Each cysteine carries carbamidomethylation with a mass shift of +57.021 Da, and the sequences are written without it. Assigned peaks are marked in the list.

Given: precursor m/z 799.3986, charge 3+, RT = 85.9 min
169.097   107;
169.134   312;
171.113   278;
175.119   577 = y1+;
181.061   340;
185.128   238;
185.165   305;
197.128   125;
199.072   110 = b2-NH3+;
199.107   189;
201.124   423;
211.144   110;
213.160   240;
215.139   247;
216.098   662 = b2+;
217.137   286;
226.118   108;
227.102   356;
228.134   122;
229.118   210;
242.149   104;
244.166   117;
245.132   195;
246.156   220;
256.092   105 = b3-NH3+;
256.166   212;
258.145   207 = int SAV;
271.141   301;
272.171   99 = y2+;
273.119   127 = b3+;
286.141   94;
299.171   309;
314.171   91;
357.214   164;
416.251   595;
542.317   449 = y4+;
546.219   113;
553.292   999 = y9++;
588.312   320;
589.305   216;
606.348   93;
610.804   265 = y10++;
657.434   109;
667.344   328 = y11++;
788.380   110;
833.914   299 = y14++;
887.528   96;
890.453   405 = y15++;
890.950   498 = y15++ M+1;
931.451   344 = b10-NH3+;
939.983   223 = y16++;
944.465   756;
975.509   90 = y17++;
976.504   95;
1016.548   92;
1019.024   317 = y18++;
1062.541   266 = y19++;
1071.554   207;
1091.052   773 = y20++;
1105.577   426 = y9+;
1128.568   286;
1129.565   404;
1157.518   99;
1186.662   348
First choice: SQGSSAVLAFDLDSTLFDNRPR [very strong]
PTMs: none; Theoretical neutral mass: 2395.1768 Da; Matched intensity: 44%; Bond coverage: 13 of 21; Protein match: Haloacid dehalogenase-like hydrolase (MXAN_2665, Q1D8Y9); Protein positions: 27-48; Order taken from the database: S1-Q2, A9-D11, S14-D18, N19-R20

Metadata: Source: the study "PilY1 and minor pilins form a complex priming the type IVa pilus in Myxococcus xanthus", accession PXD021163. The sample originates from Myxococcus xanthus DK 1622. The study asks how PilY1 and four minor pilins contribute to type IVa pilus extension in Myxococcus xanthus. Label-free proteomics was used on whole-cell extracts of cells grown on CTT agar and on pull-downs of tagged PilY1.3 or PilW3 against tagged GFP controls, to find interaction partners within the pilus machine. Sample details: strain: DK1622 derivative. Cleaved with trypsin. Measured on Q Exactive.